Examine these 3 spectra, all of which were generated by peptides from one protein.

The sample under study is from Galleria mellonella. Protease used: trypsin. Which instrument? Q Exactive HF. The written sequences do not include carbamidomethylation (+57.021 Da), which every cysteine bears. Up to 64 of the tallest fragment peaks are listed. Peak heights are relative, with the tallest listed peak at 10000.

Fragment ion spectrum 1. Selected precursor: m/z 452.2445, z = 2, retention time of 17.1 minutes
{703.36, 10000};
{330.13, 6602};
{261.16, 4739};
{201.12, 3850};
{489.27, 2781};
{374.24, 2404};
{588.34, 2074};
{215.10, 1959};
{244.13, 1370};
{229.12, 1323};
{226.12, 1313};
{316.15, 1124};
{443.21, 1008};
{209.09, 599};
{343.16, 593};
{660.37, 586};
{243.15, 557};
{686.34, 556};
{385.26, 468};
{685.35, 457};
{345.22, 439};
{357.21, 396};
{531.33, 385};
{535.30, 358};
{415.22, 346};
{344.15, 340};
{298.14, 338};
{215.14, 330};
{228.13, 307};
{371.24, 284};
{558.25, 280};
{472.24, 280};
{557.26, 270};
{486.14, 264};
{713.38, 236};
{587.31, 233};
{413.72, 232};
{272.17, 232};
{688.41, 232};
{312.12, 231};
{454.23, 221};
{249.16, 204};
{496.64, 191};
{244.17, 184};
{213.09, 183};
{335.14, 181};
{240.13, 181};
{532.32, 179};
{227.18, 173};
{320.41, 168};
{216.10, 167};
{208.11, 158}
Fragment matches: 201.12 b2, 215.10 internal DV, 228.13 internal LN, 229.12 internal ID, 243.15 y2-H2O, 244.13 y2-NH3, 261.16 y2, 298.14 b3-H2O, 316.15 b3, 330.13 internal DVD, 343.16 internal DLN, 357.21 y3-NH3, 374.24 y3, 415.22 b4, 443.21 internal IDVD, 472.24 y4-NH3, 489.27 y4, 588.34 y5, 685.35 y6-H2O, 686.34 y6-NH3, 703.36 y6
Putative peptide: SIDVDLNK (confident, 99%)

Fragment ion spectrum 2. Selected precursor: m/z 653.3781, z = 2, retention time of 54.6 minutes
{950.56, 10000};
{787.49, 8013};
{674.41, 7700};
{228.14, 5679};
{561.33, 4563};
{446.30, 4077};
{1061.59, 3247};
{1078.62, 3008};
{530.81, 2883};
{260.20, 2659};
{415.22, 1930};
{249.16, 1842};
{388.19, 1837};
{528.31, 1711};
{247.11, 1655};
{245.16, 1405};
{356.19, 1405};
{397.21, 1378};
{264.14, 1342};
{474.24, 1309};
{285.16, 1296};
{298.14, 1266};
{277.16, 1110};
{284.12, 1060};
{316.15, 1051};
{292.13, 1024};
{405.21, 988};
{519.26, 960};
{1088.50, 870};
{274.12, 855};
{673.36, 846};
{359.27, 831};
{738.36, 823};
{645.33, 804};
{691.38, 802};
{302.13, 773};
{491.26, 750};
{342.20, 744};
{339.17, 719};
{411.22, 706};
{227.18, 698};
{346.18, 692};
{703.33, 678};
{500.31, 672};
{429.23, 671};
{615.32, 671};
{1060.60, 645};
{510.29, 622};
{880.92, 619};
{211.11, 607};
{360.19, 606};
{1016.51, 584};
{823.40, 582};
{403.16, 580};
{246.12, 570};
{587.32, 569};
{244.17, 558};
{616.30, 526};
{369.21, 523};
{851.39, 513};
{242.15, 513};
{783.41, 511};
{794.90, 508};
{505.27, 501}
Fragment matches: 227.18 internal IL, 228.14 b3, 249.16 internal YI-CO, 260.20 y2, 264.14 internal QY-CO, 277.16 internal YI, 284.12 internal DSV-H2O, 285.16 internal GVQ, 292.13 internal QY, 298.14 internal LDS-H2O, 302.13 internal DSV, 316.15 internal LDS, 339.17 b4-NH3, 342.20 internal ILD, 356.19 b4, 359.27 y3, 405.21 internal QYI, 415.22 internal LDSV, 446.30 y4, 491.26 a5, 505.27 internal YILD, 519.26 b5, 530.81 y9-H2O++, 561.33 y5, 615.32 b6-NH3, 674.41 y6, 787.49 y7, 950.56 y8, 1060.60 y9-H2O, 1061.59 y9-NH3, 1078.62 y9
Putative peptide: AGVQYILDSVIK (confident, 99%)

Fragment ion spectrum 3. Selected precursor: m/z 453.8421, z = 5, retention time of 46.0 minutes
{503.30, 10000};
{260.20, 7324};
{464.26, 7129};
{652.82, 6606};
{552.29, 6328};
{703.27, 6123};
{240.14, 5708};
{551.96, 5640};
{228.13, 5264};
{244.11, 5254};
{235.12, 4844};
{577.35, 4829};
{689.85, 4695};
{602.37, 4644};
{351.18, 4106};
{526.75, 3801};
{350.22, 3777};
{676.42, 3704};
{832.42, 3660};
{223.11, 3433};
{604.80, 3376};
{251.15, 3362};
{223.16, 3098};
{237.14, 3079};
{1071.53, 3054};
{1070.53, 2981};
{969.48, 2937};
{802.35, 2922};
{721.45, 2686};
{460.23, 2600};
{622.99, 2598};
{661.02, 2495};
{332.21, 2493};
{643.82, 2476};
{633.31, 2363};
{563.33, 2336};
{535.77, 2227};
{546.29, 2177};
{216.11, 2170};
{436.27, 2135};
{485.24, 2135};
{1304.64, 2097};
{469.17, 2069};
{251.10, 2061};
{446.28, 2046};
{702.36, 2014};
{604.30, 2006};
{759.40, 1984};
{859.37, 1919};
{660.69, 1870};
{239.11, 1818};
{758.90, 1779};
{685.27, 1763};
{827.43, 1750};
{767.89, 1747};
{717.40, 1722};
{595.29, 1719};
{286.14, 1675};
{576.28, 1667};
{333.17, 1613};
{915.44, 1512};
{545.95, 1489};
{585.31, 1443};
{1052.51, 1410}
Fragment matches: 260.20 y2, 286.14 b3, 350.22 internal VHI, 351.18 internal NVH, 446.28 y3, 464.26 internal LNVH, 469.17 internal THDD, 485.24 y8++, 503.30 y4, 535.77 y9++, 551.96 y14+++, 552.29 y14+++ M+1, 595.29 y10-H2O++, 602.37 y5, 604.30 y10++, 622.99 y16+++, 643.82 y11-H2O++, 652.82 y11++, 660.69 y17+++, 661.02 y17+++ M+1, 702.36 y12++, 717.40 y6, 758.90 y13++, 759.40 y13++ M+1, 827.43 y14++, 832.42 y7, 969.48 y8, 1070.53 y9, 1071.53 y9 M+1, 1304.64 y11
Putative peptide: DGLLNVHIVPHTHDDVGWLK (confident, 99%)

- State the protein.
  Alpha-mannosidase (LOC113511409, A0ABM3MAW4).

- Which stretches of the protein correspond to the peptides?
  DGLLNVHIVPHTHDDVGWLK (43-62), AGVQYILDSVIK (78-89), SIDVDLNK (1032-1039).

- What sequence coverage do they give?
  The sequence coverage is 40 of 1125 residues, equal to 4%.